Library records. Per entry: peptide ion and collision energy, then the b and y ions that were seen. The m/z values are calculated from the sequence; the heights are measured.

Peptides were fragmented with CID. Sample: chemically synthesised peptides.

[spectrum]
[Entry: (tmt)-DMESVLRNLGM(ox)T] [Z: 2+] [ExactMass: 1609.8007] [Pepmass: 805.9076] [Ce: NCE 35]
345.20 83.3 <b1>
476.24 33.3 <b2>
530.79 33.3 <b7^2>
587.81 50.0 <b8^2>
605.28 100.0 <b3>
644.35 50.0 <b9^2>
672.86 100.0 <b10^2>
692.31 33.3 <b4>
707.35 33.3 <y6>
746.38 83.3 <b11^2>
791.38 50.0 <b5>
904.46 50.0 <b6>
1006.53 50.0 <y9>
1060.57 16.7 <b7>
1266.62 50.0 <y11>

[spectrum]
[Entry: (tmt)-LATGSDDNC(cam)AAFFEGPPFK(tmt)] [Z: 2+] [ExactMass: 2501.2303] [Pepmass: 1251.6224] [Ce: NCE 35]
376.28 6.0 <y1>
414.29 5.0 <b2>
515.34 4.0 <b3>
523.34 2.0 <y2>
572.36 4.0 <b4>
620.40 10.0 <y3>
659.39 3.0 <b5>
717.45 44.0 <y4>
774.47 100.0 <y5>
864.92 2.0 <y13^2>
889.45 45.0 <b7>
903.51 18.0 <y6>
1003.49 9.0 <b8>
1050.58 34.0 <y7>
1163.52 9.0 <b9>
1197.65 30.0 <y8>
1234.56 12.0 <b10>
1268.69 11.0 <y9>
1305.59 26.0 <b11>
1339.72 10.0 <y10>
1452.66 25.0 <b12>
1499.76 6.0 <y11>
1599.73 15.0 <b13>
1613.80 29.0 <y12>
1728.83 48.0 <y13>
1785.80 18.0 <b15>
1843.85 2.0 <y14>
1882.85 1.0 <b16>
1930.88 1.0 <y15>
1987.91 4.0 <y16>

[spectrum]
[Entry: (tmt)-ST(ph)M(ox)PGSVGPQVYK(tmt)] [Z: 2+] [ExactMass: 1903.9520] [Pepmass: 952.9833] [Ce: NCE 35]
317.20 1.0 <b1>
376.28 4.0 <y1>
498.22 6.0 <b2>
539.34 7.0 <y2>
638.41 2.0 <y3>
645.25 4.0 <b3>
799.33 1.0 <b5>
863.52 37.0 <y5>
886.36 7.0 <b6>
920.54 100.0 <y6>
985.43 1.0 <b7>
1019.61 4.0 <y7>
1042.45 2.0 <b8>
1106.64 3.0 <y8>
1163.66 2.0 <y9>
1260.71 28.0 <y10>
1366.63 2.0 <b11>
1407.75 13.0 <y11>
1529.69 2.0 <b12>

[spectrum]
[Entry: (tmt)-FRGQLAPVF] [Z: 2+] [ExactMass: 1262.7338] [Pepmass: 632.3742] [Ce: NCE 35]
265.15 2.0 <y2>
359.71 4.0 <b4^2>
362.21 16.0 <y3>
416.26 10.0 <b5^2>
433.24 3.0 <y4>
444.26 2.0 <y8^2>
451.77 38.0 <b6^2>
500.30 69.0 <b7^2>
533.34 3.0 <b2>
549.83 100.0 <b8^2>
590.36 1.0 <b3>
718.42 3.0 <b4>
831.50 10.0 <b5>
887.51 2.0 <y8>
902.54 69.0 <b6>
1098.66 4.0 <b8>